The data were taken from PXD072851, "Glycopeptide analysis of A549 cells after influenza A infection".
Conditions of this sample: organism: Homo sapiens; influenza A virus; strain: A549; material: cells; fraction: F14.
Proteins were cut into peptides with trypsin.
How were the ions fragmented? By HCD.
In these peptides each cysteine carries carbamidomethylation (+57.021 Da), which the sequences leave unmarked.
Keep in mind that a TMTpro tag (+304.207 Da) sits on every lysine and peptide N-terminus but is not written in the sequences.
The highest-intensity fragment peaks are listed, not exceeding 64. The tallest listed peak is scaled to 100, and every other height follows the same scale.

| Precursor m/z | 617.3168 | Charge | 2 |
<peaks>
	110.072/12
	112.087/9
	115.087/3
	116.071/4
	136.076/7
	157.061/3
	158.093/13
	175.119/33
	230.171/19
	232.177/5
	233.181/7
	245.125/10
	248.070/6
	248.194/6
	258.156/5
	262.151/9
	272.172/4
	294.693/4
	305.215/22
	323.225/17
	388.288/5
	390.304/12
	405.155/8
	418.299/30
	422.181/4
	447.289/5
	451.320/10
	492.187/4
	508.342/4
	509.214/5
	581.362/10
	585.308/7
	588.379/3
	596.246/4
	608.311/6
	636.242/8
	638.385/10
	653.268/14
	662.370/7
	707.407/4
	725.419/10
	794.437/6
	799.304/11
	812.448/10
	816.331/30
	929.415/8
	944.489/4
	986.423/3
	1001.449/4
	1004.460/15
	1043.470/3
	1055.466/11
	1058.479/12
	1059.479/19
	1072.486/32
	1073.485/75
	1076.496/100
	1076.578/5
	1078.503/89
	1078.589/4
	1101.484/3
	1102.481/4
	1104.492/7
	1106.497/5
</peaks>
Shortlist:
- LYGSSCSR: very high
Formula: C45[13C]7H85N13[15N]2O17S | Precursor mass error: +3.8 ppm | Share of listed intensity explained: 35% | From protein: Terminal uridylyltransferase 7 (TUT7, Q5VYS8) | Protein positions: 338-345 | Measured neutral mass: 1232.619 Da | Residues whose order the peaks leave open: none
What each peak is: 175.12 -> y1; 816.33 -> y7; 418.30 -> b1; 305.22 -> whole tag; 653.27 -> y6; 158.09 -> y1-NH3; 390.30 -> a1; 799.30 -> y7-NH3; 725.42 -> b4; 245.13 -> y2-NH3; 581.36 -> b2; 638.39 -> b3; 812.45 -> b5; 112.09 -> Imm-R-NH3; 262.15 -> y2; 405.16 -> y3-NH3; 636.24 -> y6-NH3; 136.08 -> Imm-Y; 794.44 -> b5-H2O; 608.31 -> p-H2O(2+); 509.21 -> y4; 422.18 -> y3; 596.25 -> y5; 492.19 -> y4-NH3; 707.41 -> b4-H2O